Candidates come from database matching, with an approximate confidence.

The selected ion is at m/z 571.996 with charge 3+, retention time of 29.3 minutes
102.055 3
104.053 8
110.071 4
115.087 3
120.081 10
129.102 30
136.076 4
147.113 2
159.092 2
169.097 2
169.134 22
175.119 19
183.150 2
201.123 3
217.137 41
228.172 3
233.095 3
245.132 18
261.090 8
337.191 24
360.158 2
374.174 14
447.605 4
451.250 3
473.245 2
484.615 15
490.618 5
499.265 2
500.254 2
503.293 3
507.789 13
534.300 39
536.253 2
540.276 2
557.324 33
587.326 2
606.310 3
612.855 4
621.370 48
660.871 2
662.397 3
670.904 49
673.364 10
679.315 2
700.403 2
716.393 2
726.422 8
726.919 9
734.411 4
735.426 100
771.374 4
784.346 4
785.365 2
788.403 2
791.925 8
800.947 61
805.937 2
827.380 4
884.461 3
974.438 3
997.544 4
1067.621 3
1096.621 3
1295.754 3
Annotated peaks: 175.119: y1 +R, 337.191: y5++, 788.403: y6 +D, 451.250: y7++ +L, 507.789: y8++ +L, 557.324: y9++ +V, 621.370: y10++ +K, 670.904: y11++ +V, 447.605: y11+++, 735.426: y12++ +E, 490.618: y12+++, 800.947: y13++ +M, 534.300: y13+++, 245.132: b2 +IM, 374.174: b3 +E, 473.245: b4 +V, 700.403: b6 +KV, 771.374: y6-NH3, 884.461: y7-NH3, 997.544: y8-NH3, 1096.621: y9-NH3, 612.855: y10-NH3++, 662.397: y11-NH3++, 726.422: y12-H2O++, 726.919: y12-NH3++, 217.137: a2, 228.172: VK internal, 233.095: ME-CO internal, 261.090: ME internal, 360.158: MEV internal, 499.265: DVQR internal, 102.055: imm E, 104.053: imm M
Putative peptide: IMEVKVLLDVQRDR [0.99]
Molecular formula: C74H132N22O22S | Explained intensity: 77% | Taxon: Akkermansia muciniphila | Residues the ladder does not order: V10-D13

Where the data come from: Derived from Akkermansia muciniphila ATCC BAA-835. Cell pellets lysed by sonication in Tris buffer, proteins reduced, alkylated and trypsin digested; peptides analysed by nanoLC-MS/MS on an nLC1000 with an Orbitrap Exploris 480. Recorded for this sample: strain: MucT (ATCC BAA-835); material: cells; medium: basal medium; treatment: vehicle control; time: 12 h. The proteins underwent trypsin digestion. Fragmentation: HCD; instrument: Orbitrap Exploris 480.